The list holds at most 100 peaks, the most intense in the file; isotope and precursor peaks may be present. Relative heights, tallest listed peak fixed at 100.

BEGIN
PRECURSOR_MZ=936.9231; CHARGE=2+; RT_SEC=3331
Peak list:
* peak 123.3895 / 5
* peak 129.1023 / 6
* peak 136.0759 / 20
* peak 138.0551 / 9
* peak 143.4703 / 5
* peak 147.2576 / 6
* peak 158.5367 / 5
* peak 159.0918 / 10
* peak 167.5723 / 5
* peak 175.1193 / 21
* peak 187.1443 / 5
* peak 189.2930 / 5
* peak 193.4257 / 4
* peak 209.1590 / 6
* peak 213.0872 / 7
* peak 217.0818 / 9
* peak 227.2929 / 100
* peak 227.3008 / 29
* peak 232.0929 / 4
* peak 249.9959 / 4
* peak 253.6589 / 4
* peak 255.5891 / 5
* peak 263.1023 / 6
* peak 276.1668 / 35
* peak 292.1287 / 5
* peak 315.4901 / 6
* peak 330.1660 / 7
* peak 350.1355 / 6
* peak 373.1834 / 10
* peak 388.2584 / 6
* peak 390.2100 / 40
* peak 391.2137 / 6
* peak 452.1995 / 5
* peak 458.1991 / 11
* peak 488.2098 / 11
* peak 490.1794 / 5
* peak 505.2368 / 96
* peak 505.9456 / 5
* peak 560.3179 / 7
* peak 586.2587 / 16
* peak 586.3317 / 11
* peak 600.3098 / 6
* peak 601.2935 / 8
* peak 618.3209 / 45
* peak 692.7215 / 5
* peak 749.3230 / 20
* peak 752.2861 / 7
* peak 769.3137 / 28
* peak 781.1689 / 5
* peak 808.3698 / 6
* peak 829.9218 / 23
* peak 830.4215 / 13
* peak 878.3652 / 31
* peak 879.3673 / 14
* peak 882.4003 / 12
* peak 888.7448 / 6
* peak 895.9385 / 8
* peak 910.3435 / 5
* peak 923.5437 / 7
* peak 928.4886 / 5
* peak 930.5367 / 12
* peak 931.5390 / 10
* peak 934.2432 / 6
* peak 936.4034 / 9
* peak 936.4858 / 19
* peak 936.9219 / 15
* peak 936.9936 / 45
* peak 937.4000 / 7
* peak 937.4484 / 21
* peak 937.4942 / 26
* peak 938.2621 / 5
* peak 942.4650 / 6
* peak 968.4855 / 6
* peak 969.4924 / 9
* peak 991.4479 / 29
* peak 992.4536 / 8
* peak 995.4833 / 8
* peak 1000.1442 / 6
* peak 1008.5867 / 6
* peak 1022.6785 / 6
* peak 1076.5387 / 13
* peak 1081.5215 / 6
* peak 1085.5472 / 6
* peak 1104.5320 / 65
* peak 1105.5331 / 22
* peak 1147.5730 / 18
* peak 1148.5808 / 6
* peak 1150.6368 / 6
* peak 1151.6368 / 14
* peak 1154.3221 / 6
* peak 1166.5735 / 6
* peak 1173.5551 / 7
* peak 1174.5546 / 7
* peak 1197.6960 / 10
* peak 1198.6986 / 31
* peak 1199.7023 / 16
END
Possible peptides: {"ADRDQYELLC[Trioxidation]LDNTR": "90%"}
Molecular formula: C75H121N23O31S
Explained intensity: 46%
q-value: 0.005
Protein: Serotransferrin (TF, P02787)
Residues: 237-251
Protein's organism: Homo sapiens
Precursor neutral mass: 1871.832 Da
Order not fixed by the main ion series: A1-D4
Fragment ions: y4 (505.24), b9 (1104.53), y5 (618.32), y3 (390.21), y2 (276.17), b7 (878.37), b8 (991.45), y6 (769.31), b9 M+1 (1105.53), y1 (175.12), b6 (749.32), immonium Y (136.08), b5 (586.26), prec++ (936.92), b7 M+1 (879.37), a9 (1076.54), y7 (882.40), b4 (458.20), y4-NH3 (488.21), y3-NH3 (373.18), y8 (995.48), y5-NH3 (601.29), b8 M+1 (992.45), y6-NH3 (752.29), y3 M+1 (391.21), y5-H2O (600.31), internal QY (292.13)

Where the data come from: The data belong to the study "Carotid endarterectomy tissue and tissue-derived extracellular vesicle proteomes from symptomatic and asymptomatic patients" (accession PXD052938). Derived from Homo sapiens. The digesting enzyme was trypsin. Acquisition details: instrument Orbitrap Exploris 480, fragmentation HCD.